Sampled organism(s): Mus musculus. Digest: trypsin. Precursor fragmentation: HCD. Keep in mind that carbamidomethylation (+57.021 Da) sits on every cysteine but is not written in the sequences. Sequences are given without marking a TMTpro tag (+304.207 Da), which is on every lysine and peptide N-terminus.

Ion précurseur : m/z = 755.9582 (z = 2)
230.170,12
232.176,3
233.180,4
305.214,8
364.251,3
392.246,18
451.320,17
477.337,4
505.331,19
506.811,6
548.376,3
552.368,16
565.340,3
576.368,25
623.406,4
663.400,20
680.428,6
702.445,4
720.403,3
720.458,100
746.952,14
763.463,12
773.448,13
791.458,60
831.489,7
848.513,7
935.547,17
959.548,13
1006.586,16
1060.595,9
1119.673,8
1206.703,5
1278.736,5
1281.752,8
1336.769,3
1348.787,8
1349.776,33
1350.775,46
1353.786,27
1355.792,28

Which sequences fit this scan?
SLASQPATK, 99%

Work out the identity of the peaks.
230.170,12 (?)
232.176,3 (?)
233.180,4 (?)
305.214,8 (whole tag)
364.251,3 (a1)
392.246,18 (b1)
451.320,17 (y1)
477.337,4 (a2)
505.331,19 (b2)
506.811,6 (?)
548.376,3 (a3)
552.368,16 (y2)
565.340,3 (?)
576.368,25 (b3)
623.406,4 (y3)
663.400,20 (b4)
680.428,6 (?)
702.445,4 (y4-H2O)
720.403,3 (?)
720.458,100 (y4)
746.952,14 (p-H2O++)
763.463,12 (a5)
773.448,13 (b5-H2O)
791.458,60 (b5)
831.489,7 (y5-NH3)
848.513,7 (y5)
935.547,17 (y6)
959.548,13 (b7)
1006.586,16 (y7)
1060.595,9 (b8)
1119.673,8 (y8)
1206.703,5 (?)
1278.736,5 (?)
1281.752,8 (?)
1336.769,3 (?)
1348.787,8 (?)
1349.776,33 (?)
1350.775,46 (?)
1353.786,27 (?)
1355.792,28 (?)

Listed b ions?
b1, b2, b3, b4, b5, b7 and b8.

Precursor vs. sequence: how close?
The calculated m/z equals 755.9579; accordingly, the error equals +0.4 ppm.

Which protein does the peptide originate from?
Acetyl-CoA acetyltransferase, mitochondrial (Acat1, Q8QZT1), residues 55 to 63.